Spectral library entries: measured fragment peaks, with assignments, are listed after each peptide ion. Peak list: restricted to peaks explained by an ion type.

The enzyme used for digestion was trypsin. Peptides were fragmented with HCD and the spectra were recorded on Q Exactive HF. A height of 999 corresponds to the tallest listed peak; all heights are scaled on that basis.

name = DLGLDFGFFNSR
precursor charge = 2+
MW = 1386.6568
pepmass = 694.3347
"idx","Mass","Rel. Int.","assignment"
"1","1159.552","471","y10"
"2","1102.529","118","y9"
"3","989.445","928","y8"
"4","972.423","50","y8-NH3"
"5","971.440","42","y8-H2O"
"6","874.418","725","y7"
"7","857.388","30","y7-NH3"
"8","727.350","710","y6"
"9","700.325","13","b7-H2O"
"10","670.330","160","y5"
"11","653.306","21","y5-NH3"
"12","571.277","18","y10-H2O^2+"
"13","523.260","174","y4"
"14","514.250","33","b5"
"15","506.234","36","y4-NH3"
"16","496.239","27","b5-H2O"
"17","433.206","18","internal GLDF"
"18","399.223","48","b4"
"19","376.193","89","y3"
"20","371.230","38","a4"
"21","359.168","34","y3-NH3"
"22","352.165","25","internal FGF"
"23","320.125","44","internal DFG"
"24","286.139","796","b3"
"25","284.196","27","internal LGL"
"26","268.128","19","b3-H2O"
"27","263.103","30","internal DF"
"28","262.150","74","y2"
"29","245.127","15","y2-NH3"
"30","235.107","62","internal DF-CO"
"31","229.118","519","b2"
"32","201.123","999","a2"
"33","175.119","93","y1"
"34","171.113","123","internal LG"
"35","158.092","17","y1-NH3"
"36","143.118","179","internal LG-CO"
"37","120.080","196","immonium F"
//
Est. probability: 99%

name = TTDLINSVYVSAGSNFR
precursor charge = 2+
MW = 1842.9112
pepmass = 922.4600
"idx","Mass","Rel. Int.","assignment"
"1","1641.830","31","y15"
"2","1526.798","40","y14"
"3","1413.713","260","y13"
"4","1300.625","984","y12"
"5","1283.605","154","y12-NH3"
"6","1282.612","66","y12-H2O"
"7","1186.584","404","y11"
"8","1099.550","304","y10"
"9","1000.483","999","y9"
"10","837.422","359","y8"
"11","745.366","37","b7"
"12","738.351","521","y7"
"13","727.364","42","b7-H2O"
"14","721.330","43","y7-NH3"
"15","651.321","147","y6"
"16","580.284","152","y5"
"17","544.298","88","b5"
"18","526.288","56","b5-H2O"
"19","523.263","41","y4"
"20","516.305","58","a5"
"21","431.213","406","b4"
"22","413.203","90","b4-H2O"
"23","403.218","223","a4"
"24","330.166","70","internal TDL"
"25","318.129","680","b3"
"26","300.118","217","b3-H2O"
"27","229.118","74","internal DL"
"28","228.134","44","internal IN"
"29","203.102","92","b2"
"30","202.082","35","internal NS"
"31","201.123","73","internal DL-CO"
"32","185.092","100","b2-H2O"
"33","175.121","162","y1"
"34","136.075","151","immonium Y"
"35","120.081","102","immonium F"
//
Est. probability: 99%

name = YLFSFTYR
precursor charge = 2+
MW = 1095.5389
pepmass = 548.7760
"idx","Mass","Rel. Int.","assignment"
"1","933.480","105","y7"
"2","820.398","832","y6"
"3","673.329","348","y5"
"4","586.294","106","y4"
"5","439.230","65","y3"
"6","422.207","37","y3-NH3"
"7","321.158","45","y2-NH3"
"8","277.155","157","b2"
"9","249.159","656","a2"
"10","175.119","434","y1"
"11","158.093","59","y1-NH3"
"12","136.075","999","immonium Y"
"13","120.081","933","immonium F"
//
Est. probability: 99%